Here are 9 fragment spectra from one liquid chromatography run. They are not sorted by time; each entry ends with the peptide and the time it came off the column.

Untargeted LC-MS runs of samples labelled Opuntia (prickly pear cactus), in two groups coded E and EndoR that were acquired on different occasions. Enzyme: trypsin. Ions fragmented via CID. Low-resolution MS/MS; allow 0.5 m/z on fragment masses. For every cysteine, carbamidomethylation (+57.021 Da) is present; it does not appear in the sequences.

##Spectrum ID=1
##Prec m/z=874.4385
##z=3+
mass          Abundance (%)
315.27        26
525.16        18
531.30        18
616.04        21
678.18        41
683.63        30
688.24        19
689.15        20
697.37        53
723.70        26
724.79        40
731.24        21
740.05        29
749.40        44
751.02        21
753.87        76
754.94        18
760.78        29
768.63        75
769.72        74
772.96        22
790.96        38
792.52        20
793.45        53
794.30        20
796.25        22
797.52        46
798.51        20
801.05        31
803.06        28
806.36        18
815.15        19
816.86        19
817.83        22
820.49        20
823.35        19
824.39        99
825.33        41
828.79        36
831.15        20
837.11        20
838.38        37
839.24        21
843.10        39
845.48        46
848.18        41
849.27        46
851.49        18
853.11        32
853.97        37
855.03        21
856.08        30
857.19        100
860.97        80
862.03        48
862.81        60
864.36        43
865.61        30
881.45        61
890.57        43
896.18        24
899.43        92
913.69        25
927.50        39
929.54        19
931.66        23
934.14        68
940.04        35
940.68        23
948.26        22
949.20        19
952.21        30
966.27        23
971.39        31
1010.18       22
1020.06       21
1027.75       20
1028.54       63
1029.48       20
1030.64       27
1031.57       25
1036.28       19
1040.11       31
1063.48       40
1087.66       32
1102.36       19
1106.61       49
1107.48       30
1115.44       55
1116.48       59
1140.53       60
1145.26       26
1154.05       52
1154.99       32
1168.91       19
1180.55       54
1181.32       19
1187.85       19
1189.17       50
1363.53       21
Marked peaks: y3 at 315.27; y5 at 525.16; b12^2 at 616.04; b13^2 at 697.37; b14^2 at 753.87; y23^3 at 792.52; y15^2 at 793.45; b15^2 at 797.52; y8-H2O at 806.36; y8 at 824.39; y8 iso1 at 825.33; y16^2 at 828.79; y9 at 881.45; b17^2 at 899.43; b18^2 or b9-NH3 at 948.26; y19^2 at 971.39; y20^2 at 1027.75; y10 at 1028.54; y10 iso1 at 1029.48; b10 at 1036.28; y21^2 at 1063.48; y22^2 at 1106.61; y11 at 1115.44; b22^2 at 1154.05
Best hit: DMYSALNAVAGHYISFGPTTPIPAK
Estimated probability: 99%
tR = 82.0 min

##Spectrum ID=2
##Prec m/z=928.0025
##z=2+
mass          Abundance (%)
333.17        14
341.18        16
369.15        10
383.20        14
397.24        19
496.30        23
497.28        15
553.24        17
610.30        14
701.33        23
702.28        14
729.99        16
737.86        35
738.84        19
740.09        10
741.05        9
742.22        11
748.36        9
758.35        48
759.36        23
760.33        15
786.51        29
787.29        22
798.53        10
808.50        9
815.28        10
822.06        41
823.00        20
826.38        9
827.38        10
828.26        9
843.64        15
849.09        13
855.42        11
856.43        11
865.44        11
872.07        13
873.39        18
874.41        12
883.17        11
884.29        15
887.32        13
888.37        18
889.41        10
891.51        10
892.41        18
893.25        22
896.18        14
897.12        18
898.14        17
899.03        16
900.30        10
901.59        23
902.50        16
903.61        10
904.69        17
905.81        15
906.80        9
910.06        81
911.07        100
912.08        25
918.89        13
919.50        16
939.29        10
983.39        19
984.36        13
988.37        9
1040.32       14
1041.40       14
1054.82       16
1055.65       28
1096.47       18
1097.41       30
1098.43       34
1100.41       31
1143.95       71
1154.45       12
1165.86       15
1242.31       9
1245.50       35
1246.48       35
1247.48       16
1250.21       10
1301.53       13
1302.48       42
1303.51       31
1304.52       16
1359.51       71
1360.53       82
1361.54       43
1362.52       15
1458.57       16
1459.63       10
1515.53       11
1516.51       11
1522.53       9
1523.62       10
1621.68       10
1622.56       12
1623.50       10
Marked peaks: y3 at 333.17; a4 at 369.15; b4 at 397.24; b5 at 496.30; b6 at 553.24; b7 at 610.30; y7 at 701.33; y15^2 at 729.99; y8 at 758.35; y8 iso1 at 759.36; y16^2 at 786.51; y17^2 at 822.06; y9 at 887.32; precursor-H2O^2 at 918.89; y10 at 988.37; b11 at 1097.41; b12 at 1154.45; y12 at 1245.50; y13 at 1302.48; y13 iso1 at 1303.51; y14 at 1359.51; y15 at 1458.57; y15 iso1 at 1459.63; b17 at 1621.68; b17 iso1 at 1622.56
Best hit: IVALVGGPCTEGPGTIVSK
Estimated probability: 99%
tR = 53.6 min

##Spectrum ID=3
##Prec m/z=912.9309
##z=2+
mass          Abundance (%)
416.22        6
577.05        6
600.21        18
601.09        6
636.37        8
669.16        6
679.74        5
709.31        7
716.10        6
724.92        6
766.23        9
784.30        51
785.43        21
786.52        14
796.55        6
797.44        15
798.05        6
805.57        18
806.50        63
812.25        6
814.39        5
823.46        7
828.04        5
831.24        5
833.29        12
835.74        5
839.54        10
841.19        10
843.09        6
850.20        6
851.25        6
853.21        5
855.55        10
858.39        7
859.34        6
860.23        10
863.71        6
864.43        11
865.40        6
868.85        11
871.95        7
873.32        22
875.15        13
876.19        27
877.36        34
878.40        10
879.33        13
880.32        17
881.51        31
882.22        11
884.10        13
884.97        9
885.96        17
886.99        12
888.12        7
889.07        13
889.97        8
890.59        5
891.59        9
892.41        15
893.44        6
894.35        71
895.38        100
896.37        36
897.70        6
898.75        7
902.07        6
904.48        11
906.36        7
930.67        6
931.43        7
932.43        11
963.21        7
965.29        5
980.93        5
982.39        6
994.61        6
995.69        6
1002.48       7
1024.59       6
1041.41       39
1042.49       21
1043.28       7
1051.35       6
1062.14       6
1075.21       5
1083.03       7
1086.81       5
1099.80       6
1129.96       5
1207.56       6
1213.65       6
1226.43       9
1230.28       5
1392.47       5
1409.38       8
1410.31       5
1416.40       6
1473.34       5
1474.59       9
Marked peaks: y4 at 416.22; y6 at 600.21; y6 iso1 at 601.09; b7 at 709.31; y8-H2O at 766.23; y8 at 784.30; y8 iso1 at 785.43; b8 at 823.46; b9-H2O at 876.19; b9-NH3 at 877.36; b9-NH3 iso1 at 878.40; b9 at 894.35; y9 at 931.43; y10 at 1002.48; b10 at 1041.41; b10 iso1 at 1042.49; b12-H2O at 1207.56; b14-NH3 at 1392.47
Best hit: LTHGGENNAFPSPSPDGK
Estimated probability: 99%
tR = 27.6 min

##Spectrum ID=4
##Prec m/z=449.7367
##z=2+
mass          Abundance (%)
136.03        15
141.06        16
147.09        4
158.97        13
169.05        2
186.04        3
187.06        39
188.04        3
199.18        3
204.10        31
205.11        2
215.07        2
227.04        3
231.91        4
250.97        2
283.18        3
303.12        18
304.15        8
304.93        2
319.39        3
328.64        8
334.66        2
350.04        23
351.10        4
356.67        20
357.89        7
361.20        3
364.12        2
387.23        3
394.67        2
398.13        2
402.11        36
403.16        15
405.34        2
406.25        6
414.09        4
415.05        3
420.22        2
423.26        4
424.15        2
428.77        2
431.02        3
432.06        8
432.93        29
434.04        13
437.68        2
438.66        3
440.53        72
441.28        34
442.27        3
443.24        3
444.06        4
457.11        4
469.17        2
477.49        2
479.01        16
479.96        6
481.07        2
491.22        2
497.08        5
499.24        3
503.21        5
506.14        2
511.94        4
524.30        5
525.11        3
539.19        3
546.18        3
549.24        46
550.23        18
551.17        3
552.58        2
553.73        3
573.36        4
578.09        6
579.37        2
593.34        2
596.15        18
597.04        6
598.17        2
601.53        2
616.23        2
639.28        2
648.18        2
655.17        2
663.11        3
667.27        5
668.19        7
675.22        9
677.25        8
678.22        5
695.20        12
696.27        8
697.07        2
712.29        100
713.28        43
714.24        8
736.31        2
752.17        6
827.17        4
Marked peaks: imm(Y) at 136.03; y1 at 147.09; a2 at 158.97; y2-H2O at 186.04; b2 at 187.06; y2 at 204.10; y3 at 303.12; b3 at 350.04; b3 iso1 at 351.10; y6^2 at 356.67; y4 at 402.11; precursor-H2O^2 at 440.53; b4-H2O at 479.01; b4-H2O iso1 at 479.96; b4 at 497.08; y5 at 549.24; y5 iso1 at 550.23; b5 at 596.15; b5 iso1 at 597.04; b6-H2O at 677.25; b6 at 695.20; y6 at 712.29; y6 iso1 at 713.28; b7 at 752.17
Best hit: ADYFVVGK
Estimated probability: 99%
tR = 38.5 min

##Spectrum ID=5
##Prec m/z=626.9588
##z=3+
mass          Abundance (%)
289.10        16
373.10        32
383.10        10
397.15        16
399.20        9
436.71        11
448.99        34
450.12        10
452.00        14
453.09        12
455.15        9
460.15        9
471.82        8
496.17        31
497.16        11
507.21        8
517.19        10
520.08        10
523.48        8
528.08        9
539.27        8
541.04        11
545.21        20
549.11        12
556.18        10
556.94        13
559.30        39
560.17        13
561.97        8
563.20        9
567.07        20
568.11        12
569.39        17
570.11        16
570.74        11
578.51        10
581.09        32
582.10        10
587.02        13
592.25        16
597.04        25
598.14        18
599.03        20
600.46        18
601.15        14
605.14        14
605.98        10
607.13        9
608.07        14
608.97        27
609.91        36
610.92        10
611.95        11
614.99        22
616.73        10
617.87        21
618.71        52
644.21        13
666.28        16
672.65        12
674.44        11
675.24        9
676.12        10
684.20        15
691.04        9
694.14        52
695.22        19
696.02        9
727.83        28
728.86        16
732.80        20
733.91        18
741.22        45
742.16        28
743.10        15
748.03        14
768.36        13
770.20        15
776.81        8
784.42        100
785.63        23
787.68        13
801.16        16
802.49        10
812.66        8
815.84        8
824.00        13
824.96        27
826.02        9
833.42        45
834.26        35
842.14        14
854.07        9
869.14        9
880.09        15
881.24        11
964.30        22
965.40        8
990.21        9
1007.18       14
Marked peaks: y3 at 397.15; y8^2 at 436.71; b5 at 545.21; y11^2 at 618.71; b6 at 644.21; y6 at 684.20; y7 at 741.22; y15^2 at 833.42; b9 at 1007.18
Best hit: NVAEMVFSEMGSSLSYK
Estimated probability: 99%
tR = 79.6 min

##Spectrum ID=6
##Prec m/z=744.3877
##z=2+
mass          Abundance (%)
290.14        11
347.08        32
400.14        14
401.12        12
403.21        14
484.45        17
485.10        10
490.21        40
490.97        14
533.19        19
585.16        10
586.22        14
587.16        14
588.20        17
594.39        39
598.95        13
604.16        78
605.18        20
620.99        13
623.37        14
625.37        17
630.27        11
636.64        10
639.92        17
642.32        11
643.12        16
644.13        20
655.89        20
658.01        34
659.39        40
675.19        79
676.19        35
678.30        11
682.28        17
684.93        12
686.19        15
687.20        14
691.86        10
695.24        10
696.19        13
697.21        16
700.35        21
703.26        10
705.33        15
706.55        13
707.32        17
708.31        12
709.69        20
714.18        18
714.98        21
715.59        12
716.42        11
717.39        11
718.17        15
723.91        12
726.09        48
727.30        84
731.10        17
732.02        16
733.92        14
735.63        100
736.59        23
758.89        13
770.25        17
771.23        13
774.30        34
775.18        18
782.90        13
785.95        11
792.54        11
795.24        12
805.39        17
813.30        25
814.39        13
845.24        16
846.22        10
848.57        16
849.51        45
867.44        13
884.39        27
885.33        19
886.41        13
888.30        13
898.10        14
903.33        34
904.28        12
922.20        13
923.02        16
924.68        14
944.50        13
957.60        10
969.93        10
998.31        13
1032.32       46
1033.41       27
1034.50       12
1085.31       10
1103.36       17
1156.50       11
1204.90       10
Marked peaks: y2 at 290.14; y3 at 403.21; y4 at 490.21; b6 at 585.16; y5-H2O at 586.22; y5 at 604.16; y5 iso1 at 605.18; y12^2 at 659.39; y6 at 675.19; y6 iso1 at 676.19; b7 at 714.18; precursor-H2O^2 at 735.63; y7 at 774.30; y7 iso1 at 775.18; b8 at 813.30; b8 iso1 at 814.39; b9 at 884.39; y8 at 903.33; y8 iso1 at 904.28; b10 at 998.31; y9 at 1032.32; y9 iso1 at 1033.41; y10 at 1103.36
Best hit: LGLTAEEVANSIDR
Estimated probability: 99%
tR = 56.8 min

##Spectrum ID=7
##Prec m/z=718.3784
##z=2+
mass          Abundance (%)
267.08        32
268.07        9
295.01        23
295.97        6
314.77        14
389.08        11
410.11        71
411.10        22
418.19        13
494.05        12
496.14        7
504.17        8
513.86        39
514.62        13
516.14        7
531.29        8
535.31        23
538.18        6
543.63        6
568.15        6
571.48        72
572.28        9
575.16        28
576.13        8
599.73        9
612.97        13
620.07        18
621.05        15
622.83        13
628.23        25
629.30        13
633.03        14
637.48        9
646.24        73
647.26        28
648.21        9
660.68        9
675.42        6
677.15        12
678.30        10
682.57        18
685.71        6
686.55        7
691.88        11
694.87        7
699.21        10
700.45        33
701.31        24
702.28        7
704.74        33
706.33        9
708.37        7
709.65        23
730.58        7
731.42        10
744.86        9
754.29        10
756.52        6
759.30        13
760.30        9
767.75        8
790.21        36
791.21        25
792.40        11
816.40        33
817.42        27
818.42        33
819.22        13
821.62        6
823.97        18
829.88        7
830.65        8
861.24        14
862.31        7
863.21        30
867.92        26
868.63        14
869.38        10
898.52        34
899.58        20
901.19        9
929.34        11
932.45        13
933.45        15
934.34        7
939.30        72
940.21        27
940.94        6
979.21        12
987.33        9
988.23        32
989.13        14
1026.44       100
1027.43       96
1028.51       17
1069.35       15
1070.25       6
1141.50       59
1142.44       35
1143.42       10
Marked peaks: a2 at 267.08; b2 at 295.01; y3 at 389.08; b3 at 410.11; b3 iso1 at 411.10; y4 at 504.17; y10^2 at 513.86; y11^2 at 571.48; y5 at 575.16; y5 iso1 at 576.13; b5 at 620.07; y6-H2O at 628.23; y6-H2O iso1 at 629.30; y6 at 646.24; y6 iso1 at 647.26; b6 at 677.15; y7 at 759.30; b7 at 790.21; y8 at 816.40; y9 at 929.34; b9 at 932.45; y10 at 1026.44; y11 at 1141.50; y11 iso1 at 1142.44
Best hit: FFDPLGLAADLEK
Estimated probability: 99%
tR = 83.4 min

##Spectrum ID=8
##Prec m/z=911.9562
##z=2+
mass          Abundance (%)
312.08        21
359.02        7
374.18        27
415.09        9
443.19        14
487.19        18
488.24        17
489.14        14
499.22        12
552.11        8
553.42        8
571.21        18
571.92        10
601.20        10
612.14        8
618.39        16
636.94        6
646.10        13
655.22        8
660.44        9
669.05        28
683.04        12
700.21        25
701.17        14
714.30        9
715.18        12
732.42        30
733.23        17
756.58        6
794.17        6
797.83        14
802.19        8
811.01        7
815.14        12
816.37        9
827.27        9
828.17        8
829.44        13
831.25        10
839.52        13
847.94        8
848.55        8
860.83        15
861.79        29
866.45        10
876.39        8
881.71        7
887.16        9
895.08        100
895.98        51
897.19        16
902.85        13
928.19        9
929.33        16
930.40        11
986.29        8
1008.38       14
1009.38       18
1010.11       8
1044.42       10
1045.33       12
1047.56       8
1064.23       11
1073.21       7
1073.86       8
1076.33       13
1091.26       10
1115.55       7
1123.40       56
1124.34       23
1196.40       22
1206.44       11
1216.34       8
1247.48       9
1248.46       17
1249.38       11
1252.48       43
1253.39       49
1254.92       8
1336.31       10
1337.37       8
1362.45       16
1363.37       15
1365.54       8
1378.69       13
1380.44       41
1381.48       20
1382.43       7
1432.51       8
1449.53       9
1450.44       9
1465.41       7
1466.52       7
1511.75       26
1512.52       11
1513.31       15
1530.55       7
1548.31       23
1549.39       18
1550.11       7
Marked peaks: b3 at 312.08; y3 at 374.18; a4 at 415.09; b4 at 443.19; y4 at 487.19; b5 at 571.21; y5-NH3 at 601.20; y5 at 618.39; b6-NH3 at 683.04; b6 at 700.21; b6 iso1 at 701.17; y6-H2O at 714.30; y6-NH3 at 715.18; y6 at 732.42; y6 iso1 at 733.23; y12^2 at 756.58; b7 at 815.14; y7 at 895.08; y7 iso1 at 895.98; precursor-H2O^2 at 902.85; b8 at 928.19; y8 at 1008.38; b9-H2O at 1073.21; b9 at 1091.26; y9 at 1123.40; y9 iso1 at 1124.34; y10 at 1252.48; b11 at 1336.31; b11 iso1 at 1337.37; y11 at 1380.44; y11 iso1 at 1381.48; b12-NH3 at 1432.51; b12 at 1449.53; b12 iso1 at 1450.44; y12 at 1511.75; b13-H2O at 1530.55
Best hit: TPLMQEDIYNMLVQK
Estimated probability: 99%
tR = 74.3 min

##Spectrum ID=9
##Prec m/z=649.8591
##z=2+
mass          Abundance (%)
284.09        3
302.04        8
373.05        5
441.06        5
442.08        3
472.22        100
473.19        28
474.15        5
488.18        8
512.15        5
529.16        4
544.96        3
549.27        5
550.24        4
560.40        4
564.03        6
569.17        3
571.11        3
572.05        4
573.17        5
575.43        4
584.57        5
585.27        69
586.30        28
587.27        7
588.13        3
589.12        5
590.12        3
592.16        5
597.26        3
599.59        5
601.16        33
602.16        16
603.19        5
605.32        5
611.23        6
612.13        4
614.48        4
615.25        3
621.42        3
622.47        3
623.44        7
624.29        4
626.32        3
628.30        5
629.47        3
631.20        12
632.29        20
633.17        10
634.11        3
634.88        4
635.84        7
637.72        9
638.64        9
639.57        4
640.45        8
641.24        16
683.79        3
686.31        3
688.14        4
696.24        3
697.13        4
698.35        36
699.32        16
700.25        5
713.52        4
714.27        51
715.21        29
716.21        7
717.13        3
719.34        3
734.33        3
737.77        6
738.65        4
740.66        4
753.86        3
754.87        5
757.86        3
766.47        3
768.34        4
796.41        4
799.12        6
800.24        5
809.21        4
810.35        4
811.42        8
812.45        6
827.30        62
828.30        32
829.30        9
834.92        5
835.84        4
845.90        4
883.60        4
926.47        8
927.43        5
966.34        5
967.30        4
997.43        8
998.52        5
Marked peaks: b2 at 302.04; b3 at 373.05; y4 at 472.22; y4 iso1 at 473.19; b4 at 488.18; y5 at 585.27; y5 iso1 at 586.30; b5 at 601.16; b5 iso1 at 602.16; b6-H2O at 696.24; y6 at 698.35; y6 iso1 at 699.32; b6 at 714.27; b6 iso1 at 715.21; y7 at 811.42; b7 at 827.30; b7 iso1 at 828.30; y8 at 926.47; y8 iso1 at 927.43
Best hit: DWADLIIPISR
Estimated probability: 99%
tR = 81.6 min